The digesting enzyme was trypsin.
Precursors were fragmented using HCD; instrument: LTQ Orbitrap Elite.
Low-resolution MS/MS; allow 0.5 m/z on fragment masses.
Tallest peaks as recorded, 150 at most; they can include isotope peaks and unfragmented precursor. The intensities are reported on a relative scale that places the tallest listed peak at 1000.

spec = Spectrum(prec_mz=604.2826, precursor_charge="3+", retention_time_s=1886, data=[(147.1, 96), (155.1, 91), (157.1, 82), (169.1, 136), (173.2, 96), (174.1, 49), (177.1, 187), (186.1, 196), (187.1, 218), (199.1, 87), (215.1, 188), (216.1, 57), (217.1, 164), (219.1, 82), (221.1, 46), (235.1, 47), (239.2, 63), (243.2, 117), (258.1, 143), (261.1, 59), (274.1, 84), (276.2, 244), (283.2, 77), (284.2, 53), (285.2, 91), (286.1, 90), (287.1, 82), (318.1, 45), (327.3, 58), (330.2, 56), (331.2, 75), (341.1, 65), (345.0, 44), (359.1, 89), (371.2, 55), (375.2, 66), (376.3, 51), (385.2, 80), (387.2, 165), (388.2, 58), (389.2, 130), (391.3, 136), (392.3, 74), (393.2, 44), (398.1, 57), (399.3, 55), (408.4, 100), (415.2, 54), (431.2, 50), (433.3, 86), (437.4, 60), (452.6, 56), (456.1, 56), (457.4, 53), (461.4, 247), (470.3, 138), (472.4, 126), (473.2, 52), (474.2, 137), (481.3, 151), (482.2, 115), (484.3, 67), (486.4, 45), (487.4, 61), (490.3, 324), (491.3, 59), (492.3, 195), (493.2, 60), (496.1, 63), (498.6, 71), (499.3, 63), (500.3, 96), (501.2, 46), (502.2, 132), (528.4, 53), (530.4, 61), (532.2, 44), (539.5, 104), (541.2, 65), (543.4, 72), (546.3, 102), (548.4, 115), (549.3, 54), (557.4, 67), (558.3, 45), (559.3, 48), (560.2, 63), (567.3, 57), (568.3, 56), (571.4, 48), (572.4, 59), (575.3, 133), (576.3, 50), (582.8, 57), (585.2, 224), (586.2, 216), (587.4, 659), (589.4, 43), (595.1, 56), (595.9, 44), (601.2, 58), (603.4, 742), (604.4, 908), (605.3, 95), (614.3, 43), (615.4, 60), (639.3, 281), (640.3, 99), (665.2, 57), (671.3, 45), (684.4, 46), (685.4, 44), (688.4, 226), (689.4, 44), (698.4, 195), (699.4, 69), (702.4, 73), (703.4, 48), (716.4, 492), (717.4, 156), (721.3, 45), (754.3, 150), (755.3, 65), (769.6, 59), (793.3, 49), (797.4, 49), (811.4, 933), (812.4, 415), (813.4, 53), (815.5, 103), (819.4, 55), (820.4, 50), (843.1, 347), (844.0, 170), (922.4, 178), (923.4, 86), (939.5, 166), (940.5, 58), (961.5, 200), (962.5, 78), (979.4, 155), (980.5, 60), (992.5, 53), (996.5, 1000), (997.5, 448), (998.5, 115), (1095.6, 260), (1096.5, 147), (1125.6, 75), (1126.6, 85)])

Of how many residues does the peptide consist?
Length: 17 residues.

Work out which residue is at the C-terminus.
Lysine (K).

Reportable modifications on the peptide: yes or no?
No, there is none to report.

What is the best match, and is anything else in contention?
ITDTDGIVGQGDFTDEK
Confidence: 0.99

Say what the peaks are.
y1 = 147.1 | y2 = 276.2 | y3 = 391.3 | y4 = 492.3 | y5 = 639.3 | y6 = 754.3 | y7 = 811.4 | y8 = 939.5 | y8^2 = 470.3 | y9 = 996.5 | y10 = 1095.6 | y10^2 = 548.4 | b2 = 215.1 | b3 = 330.2 | b4 = 431.2 | b5 = 546.3 | b7 = 716.4 | b8 = 815.5 | b8^2 = 408.4 | y8-NH3 = 922.4 | y9-NH3 = 979.4 | b6-H2O = 585.2 | b7-H2O = 698.4 | a2 = 187.1 | a6 = 575.3 | a7 = 688.4 | y4+i = 493.2 | y5+i = 640.3 | b7-H2O+i = 699.4 | b7+i = 717.4 | y6+i = 755.3 | y7+i = 812.4 | y8-NH3+i = 923.4 | y8+i = 940.5 | y9-NH3+i = 980.5 | y9+i = 997.5 | y10+i = 1096.5

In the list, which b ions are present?
b2, b3, b4, b5, b7 and b8.

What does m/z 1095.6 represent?
m/z 1095.6 corresponds to y10, i.e. the last 10 residues (VGQGDFTDEK), charge 1+.